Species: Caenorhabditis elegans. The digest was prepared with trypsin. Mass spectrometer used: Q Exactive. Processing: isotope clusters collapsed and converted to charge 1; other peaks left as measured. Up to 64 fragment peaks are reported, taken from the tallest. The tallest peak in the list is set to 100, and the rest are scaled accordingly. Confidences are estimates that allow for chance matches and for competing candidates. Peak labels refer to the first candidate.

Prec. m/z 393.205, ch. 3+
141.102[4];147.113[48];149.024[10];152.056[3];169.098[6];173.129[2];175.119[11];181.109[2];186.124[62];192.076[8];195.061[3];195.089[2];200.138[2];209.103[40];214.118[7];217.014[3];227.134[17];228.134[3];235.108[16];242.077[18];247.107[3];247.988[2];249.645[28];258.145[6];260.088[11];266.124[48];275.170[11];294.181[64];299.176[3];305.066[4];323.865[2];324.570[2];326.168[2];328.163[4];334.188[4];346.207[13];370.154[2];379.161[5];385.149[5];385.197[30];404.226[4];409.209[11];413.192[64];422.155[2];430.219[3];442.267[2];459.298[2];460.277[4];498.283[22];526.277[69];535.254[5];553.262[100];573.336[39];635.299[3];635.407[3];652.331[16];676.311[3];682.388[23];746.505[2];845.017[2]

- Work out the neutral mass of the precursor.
  Neutral mass = 3 × (m/z − 1.00728) = 1176.593 Da.

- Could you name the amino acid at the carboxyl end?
  K (lysine).

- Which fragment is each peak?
  147.113 = y1 +K, 294.181 = y2 +F, 409.209 = y3 +D, 553.262 = y5 +GS, 652.331 = y6 +V, 209.103 = b2 +AH, 266.124 = b3 +G, 413.192 = b4 +F, 526.277 = b5 +I, 535.254 = y5-H2O, 635.299 = y6-NH3, 181.109 = a2, 385.197 = a4, 498.283 = a5, 195.089 = internal HG, 242.077 = internal GSD-H2O, 260.088 = internal GSD

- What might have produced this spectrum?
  {"AHGFIVGSDFK": 0.99}

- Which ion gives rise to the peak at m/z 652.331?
  m/z 652.331 is y6: the last 6 residues (VGSDFK), charge 1+.

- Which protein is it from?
  Uncharacterized protein F13E9.13, mitochondrial (F13E9.13, Q1NZ26), residues 241 to 251.